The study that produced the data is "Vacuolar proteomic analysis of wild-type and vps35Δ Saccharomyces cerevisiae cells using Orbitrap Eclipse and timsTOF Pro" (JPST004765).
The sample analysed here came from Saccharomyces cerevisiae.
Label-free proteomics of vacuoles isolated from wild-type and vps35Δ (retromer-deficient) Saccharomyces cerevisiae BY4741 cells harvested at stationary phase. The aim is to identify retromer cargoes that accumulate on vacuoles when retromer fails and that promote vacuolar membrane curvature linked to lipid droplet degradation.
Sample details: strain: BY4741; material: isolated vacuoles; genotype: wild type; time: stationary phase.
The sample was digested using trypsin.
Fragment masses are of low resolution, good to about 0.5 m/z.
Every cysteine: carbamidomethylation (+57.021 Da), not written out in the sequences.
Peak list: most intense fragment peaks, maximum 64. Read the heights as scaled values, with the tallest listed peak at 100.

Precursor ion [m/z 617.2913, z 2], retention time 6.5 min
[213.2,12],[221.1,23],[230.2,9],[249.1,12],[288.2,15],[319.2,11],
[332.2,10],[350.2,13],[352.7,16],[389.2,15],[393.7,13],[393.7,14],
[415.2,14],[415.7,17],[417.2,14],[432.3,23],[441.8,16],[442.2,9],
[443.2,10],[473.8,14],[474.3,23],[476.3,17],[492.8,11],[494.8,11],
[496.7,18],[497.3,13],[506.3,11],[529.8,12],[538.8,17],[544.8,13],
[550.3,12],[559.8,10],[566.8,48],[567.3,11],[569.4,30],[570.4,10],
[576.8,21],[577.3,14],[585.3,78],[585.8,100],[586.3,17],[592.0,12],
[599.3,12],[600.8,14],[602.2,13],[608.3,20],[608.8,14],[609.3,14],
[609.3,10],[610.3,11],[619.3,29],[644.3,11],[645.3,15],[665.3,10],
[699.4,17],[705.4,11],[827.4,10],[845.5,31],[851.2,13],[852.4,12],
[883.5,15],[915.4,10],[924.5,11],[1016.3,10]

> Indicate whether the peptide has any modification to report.
Yes (oxidation on M5).

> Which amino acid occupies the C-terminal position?
K, lysine.

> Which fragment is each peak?
230.2 (y2-H2O+) | 288.2 (b3+) | 319.2 (y3+) | 389.2 (b4+) | 432.3 (y4+) | 473.8 (y8++) | 566.8 (y10++) | 569.4 (y5+) | 570.4 (y5+ 13C) | 608.3 (precursor-H2O++) | 665.3 (b6+) | 845.5 (y7+) | 915.4 (b8+)

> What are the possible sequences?
1. TGETM(+15.99)EHIATK	very high